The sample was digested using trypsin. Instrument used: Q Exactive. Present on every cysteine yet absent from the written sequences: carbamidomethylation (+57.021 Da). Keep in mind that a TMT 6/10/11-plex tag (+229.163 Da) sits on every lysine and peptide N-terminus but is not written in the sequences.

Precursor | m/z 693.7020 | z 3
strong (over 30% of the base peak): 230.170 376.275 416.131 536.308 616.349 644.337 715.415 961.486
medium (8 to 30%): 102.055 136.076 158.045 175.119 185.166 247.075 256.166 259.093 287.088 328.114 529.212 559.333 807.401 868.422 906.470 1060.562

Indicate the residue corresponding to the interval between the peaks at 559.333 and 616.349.
A difference of 57.016 is observed; it matches glycine (G), residue mass 57.021.

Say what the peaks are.
175.119	y1
644.337	y6
807.401	y7
906.470	y8
559.333	b3
616.349	b4
715.415	b5
961.486	b7
1060.562	b8
247.075	internal MD
102.055	Imm-E
136.076	Imm-Y
230.170	tag ion

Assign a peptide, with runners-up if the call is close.
VTEGVMDVIVYPSAVDR
Confidence: secure, 99%
Other possibilities: none

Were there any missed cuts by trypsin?
It has none.

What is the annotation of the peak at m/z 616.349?
The peak at m/z 616.349 comes from b4, that is, the first 4 residues (VTEG), charge 1+.